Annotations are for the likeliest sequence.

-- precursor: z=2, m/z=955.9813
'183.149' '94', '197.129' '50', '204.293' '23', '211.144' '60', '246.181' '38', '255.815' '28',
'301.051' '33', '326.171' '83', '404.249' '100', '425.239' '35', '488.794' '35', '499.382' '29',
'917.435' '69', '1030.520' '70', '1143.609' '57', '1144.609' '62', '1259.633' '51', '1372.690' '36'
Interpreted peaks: 183.149 int PL-28; 197.129 b2; 211.144 int PL; 246.181 y2; 326.171 int PLD; 404.249 y4; 425.239 b4; 917.435 y8; 1030.520 y9; 1143.609 y10; 1144.609 y10 13C
Sequences that fit:
  VPLDNNDLID[Dehydrated]TWEGTVK (35%)
  VPLDNNDLIDT[Dehydrated]WEGTVK (35%)
  VPLDNNDLIDTWE[Dehydrated]GTVK (15%)
Protein match: Bacteriochlorophyll a protein (fmoA, Q46393); Position in protein: 152-168; Taxon: Chlorobaculum tepidum; Precursor neutral mass: 1909.948 Da

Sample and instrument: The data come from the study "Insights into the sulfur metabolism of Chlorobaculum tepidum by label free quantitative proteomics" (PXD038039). Sample species: Chlorobaculum tepidum TLS. Sample conditions: material: whole cell lysate; time: 20 hours post incubation. Digestion enzyme: trypsin. How were the ions fragmented? By HCD.